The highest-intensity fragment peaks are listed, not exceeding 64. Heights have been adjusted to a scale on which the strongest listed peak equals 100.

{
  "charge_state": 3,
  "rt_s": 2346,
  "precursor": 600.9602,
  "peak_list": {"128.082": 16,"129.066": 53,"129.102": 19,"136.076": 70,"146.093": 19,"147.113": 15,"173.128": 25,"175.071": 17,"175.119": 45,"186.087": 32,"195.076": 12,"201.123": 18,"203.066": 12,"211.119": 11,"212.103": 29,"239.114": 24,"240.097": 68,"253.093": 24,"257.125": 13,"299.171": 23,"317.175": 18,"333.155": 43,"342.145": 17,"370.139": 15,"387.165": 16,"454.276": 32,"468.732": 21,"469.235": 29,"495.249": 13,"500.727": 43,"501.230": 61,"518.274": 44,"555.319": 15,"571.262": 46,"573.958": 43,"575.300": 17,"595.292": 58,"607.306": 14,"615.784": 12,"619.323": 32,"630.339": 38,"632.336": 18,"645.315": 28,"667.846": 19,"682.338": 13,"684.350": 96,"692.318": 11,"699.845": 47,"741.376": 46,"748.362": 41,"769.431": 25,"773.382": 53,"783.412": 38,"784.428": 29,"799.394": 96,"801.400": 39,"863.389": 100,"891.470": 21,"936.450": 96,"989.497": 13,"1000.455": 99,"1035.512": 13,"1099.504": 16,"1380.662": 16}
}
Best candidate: QQFGQLVHDETPM[Oxidation]VR (99%)
Mods: oxidation on M13 | Mass error: -2.1 ppm | Share of listed intensity explained: 53% | Bonds covered: 9 of 14 | Protein match: Protein phosphatase PP2A regulatory subunit A (SMACR_01919, A0A8S8ZHQ9) | Location: 169-183 | Organism: Sordaria macrospora | Precursor neutral mass: 1799.859 Da | Residues whose order the peaks leave open: F3-L6, M13-V14
Assigned peaks: 863.389 = y7+, 1000.455 = y8+, 936.450 = y8-CH4SO+, 799.394 = y7-CH4SO+, 684.350 = b6-H2O+, 240.097 = b2-NH3+, 595.292 = p-NH3+++, 571.262 = b5-H2O+, 175.119 = y1+, 518.274 = y4+, 333.155 = int QFG, 500.727 = y8++, 748.362 = y6+, 783.412 = b7-H2O+, 454.276 = y4-CH4SO+, 619.323 = y5+, 239.114 = b2-H2O+, 299.171 = int GQL, 468.732 = y8-CH4SO++, 387.165 = b3-NH3+, 1380.662 = b12+, 1099.504 = y9+, 257.125 = b2+, 1035.512 = b9-H2O+, 211.119 = y3++

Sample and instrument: Species sampled: Sordaria macrospora. Experimental condition: strain: R19027 (wild type); genotype: wild type; genome: PRJNA391581; material: mycelium; time: 7 days; medium: BMM liquid medium; method: trypsin digestion, pH 8. Cleaved with trypsin.